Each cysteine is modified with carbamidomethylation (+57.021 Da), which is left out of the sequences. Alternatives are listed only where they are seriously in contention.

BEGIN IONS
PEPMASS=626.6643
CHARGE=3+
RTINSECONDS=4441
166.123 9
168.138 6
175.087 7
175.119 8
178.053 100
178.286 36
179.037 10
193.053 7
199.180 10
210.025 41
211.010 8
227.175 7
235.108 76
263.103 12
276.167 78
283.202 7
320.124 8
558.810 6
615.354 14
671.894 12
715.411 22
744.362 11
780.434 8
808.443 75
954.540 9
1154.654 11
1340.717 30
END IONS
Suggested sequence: DFGESLLVYRPPIDTR (almost certain)
Mods: none
Calculated monoisotopic mass: 1876.9683 Da
Backbone bonds with an ion: 8 of 15
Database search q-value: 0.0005
Protein match: Respiratory nitrate reductase 1 alpha chain (narG, P09152)
Position in protein: 1054-1069
Annotated peaks: y2 276.17; a2 235.11; y14++ 808.44; y12++ 715.41; y10++ 615.35; y11++ 671.89; b2 263.10; b7-H2O 744.36; internal LL-CO 199.18; y1 175.12; b3 320.12; internal LL 227.18; y9++ 558.81

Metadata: Sample from Escherichia coli. Experimental condition: run type: fraction series; strain: K12; material: affinity pull-down eluate from cell lysate; genotype: SPA-tagged rpoB; treatment: anti-FLAG pull-down, bait RpoB; extract: sulfo-SDA crosslinked tryptic peptides, peptide size exclusion fraction; fraction: SEC fraction 10. The protease used was trypsin. These spectra were measured on Orbitrap Fusion Lumos.